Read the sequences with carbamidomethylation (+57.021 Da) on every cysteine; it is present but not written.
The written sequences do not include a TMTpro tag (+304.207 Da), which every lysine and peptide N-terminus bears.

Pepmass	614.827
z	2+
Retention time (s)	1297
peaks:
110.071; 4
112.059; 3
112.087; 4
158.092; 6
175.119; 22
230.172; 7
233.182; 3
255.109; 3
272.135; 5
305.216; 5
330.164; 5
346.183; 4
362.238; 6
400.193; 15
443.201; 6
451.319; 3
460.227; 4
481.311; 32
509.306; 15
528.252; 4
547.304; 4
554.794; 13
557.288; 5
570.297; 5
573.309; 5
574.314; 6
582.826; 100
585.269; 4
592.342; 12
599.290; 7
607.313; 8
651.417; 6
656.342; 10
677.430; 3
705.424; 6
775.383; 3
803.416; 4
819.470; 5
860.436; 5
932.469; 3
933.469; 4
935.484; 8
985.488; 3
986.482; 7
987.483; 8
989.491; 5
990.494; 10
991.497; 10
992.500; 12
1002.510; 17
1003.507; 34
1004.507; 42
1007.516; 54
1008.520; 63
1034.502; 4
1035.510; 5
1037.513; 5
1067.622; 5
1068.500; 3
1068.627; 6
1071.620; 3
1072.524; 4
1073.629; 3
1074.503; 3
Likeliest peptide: GFM(+15.99)INGNR
Conf.: 0.99
Alternative assignments: n/a
Calculated monoisotopic mass: 1227.6355 Da
Bond coverage: 6 of 7
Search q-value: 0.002
Source protein: NADH dehydrogenase [ubiquinone] 1 alpha subcomplex assembly factor 3 (NDUFAF3, Q9BU61)
Protein positions: 67-74
Protein's organism: Homo sapiens
Order not shown by the fragments: G6-N7
Fragment matches:
175.119,y1 +R
346.183,y3 +GN
460.227,y4 +N
573.309,y5 +I
362.238,b1 +G
509.306,b2 +F
656.342,b3 +M(+15.99)
158.092,y1-NH3
272.135,y2-NH3
443.201,y4-NH3
803.416,y7-CH4SO
592.342,b3-CH4SO
705.424,b4-CH4SO
819.470,b5-CH4SO
1037.513,b7-NH3
481.311,a2
582.826,precursor-CH4SO²⁺
112.087,imm(R-NH3)
305.216,intact tag

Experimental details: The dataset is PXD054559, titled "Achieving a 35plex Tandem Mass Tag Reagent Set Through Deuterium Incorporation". The origin of the sample is Homo sapiens. Recorded for this sample: material: cells. Proteins were proteolysed with trypsin. Fragmentation method: HCD.